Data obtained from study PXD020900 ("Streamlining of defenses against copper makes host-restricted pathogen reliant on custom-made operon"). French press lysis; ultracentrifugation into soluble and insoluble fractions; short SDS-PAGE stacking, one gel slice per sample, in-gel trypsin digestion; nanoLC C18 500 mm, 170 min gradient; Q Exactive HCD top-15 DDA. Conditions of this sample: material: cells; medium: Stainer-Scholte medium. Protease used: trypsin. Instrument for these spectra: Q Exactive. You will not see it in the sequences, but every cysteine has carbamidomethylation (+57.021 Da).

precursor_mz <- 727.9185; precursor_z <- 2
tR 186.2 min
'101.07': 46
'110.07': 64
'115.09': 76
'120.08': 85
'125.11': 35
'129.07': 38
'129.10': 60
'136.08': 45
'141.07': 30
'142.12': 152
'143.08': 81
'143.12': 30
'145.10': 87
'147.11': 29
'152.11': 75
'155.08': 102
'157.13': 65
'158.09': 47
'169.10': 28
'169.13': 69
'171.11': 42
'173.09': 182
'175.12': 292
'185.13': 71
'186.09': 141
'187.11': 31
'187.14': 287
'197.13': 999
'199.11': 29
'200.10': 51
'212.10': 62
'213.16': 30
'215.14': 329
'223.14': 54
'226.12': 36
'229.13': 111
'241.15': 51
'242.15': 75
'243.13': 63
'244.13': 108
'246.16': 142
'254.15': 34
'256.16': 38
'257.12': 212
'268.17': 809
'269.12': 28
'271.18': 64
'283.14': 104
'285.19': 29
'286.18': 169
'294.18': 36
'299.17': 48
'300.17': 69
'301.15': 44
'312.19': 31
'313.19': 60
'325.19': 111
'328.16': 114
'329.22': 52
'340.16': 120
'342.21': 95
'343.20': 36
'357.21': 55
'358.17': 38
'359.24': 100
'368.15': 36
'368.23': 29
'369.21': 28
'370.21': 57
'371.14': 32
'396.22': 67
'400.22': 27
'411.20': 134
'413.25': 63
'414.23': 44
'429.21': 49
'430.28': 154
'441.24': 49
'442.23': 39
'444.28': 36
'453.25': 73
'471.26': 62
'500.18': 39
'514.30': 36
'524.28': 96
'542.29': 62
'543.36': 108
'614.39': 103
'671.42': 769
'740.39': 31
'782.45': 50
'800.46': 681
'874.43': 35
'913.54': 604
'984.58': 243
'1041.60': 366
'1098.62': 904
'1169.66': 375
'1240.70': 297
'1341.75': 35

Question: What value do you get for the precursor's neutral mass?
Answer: The value is 1453.822 Da, the product of (m/z − 1.00728) and 2.

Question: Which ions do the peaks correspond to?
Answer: 197.13 is b2-H2O, 1098.62 is y12, 268.17 is b3-H2O, 671.42 is y7, 800.46 is y8, 913.54 is y9, 1169.66 is y13, 1041.60 is y11, 215.14 is b2, 1240.70 is y14, 175.12 is y1, 187.14 is a2, 984.58 is y10, 257.12 is int AAGG, 173.09 is int TA, 286.18 is b3, 430.28 is y4, 246.16 is y2, 186.09 is int AGG, 229.13 is y2-NH3, 543.36 is y5, 244.13 is int TAA, 614.39 is y6, 155.08 is int TA-H2O, 359.24 is y3, 524.28 is b7-H2O, 342.21 is y3-NH3, 145.10 is int TA-CO, 143.08 is int AA, 115.09 is int AA-CO, 242.15 is int GAL, 453.25 is b6-H2O, 185.13 is int AL, 396.22 is b5-H2O, 157.13 is int AL-CO, 243.13 is int LE, 413.25 is y4-NH3, 471.26 is b6, 542.29 is b7, 313.19 is int GALA, 357.21 is b4, 329.22 is a4, 200.10 is int AAG, 782.45 is y8-H2O, 299.17 is int GGAL, 158.09 is y1-NH3, 101.07 is int AG-CO, 301.15 is int TAAG, 414.23 is b5, 129.07 is int AG, 256.16 is int ALA, 226.12 is int TAA-H2O, 514.30 is a7, 1341.75 is y15

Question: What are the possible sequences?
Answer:
1) LTAAGGALEGALALAR (prob. 99%)

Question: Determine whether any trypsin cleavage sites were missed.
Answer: None were missed.

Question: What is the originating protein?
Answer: Enoyl-CoA hydratase/isomerase family protein (L490_3903, A0ABR4RAC5), residues 177 to 192.

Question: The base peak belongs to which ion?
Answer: Identity of m/z 197.13: b2-H2O - the first 2 residues (LT), charge 1+ after loss of water.